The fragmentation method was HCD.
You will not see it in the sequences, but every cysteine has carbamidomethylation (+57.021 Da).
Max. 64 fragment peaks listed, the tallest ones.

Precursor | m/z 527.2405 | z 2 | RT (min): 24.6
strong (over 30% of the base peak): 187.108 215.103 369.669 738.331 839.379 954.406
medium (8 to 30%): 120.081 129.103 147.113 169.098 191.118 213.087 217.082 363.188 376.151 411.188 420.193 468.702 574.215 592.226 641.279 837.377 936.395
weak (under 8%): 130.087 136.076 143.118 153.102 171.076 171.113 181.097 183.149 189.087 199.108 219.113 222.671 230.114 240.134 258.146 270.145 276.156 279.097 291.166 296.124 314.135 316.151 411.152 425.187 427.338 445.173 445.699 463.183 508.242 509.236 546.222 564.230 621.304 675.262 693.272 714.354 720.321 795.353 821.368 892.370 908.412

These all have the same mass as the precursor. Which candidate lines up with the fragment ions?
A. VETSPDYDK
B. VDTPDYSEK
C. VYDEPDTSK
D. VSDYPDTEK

The answer is B.

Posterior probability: 0.99
Peak identities:
y6 738.331
b2 215.103
y6++ 369.669
y7 839.379
a2 187.108
y8 954.406
y5 641.279
y3 363.188
y8-H2O 936.395
y8-H2O++ 468.702
y7-H2O++ 411.188
PD internal 213.087
y7++ 420.193
y1 147.113
DT internal 217.082
y1-H2O 129.103
PDYSE internal 592.226
PDY internal 376.151
b3 316.151
imm(Y) 136.076
y1-NH3 130.087
y6-H2O 720.321
PDYS internal 463.183
y2 276.156
y2-H2O 258.146
y7-H2O 821.368
DT-CO internal 189.087
DTP internal 314.135
DTP-H2O internal 296.124
TP-CO internal 171.113
TP-H2O internal 181.097
y4-H2O 508.242
TP internal 199.108
DY internal 279.097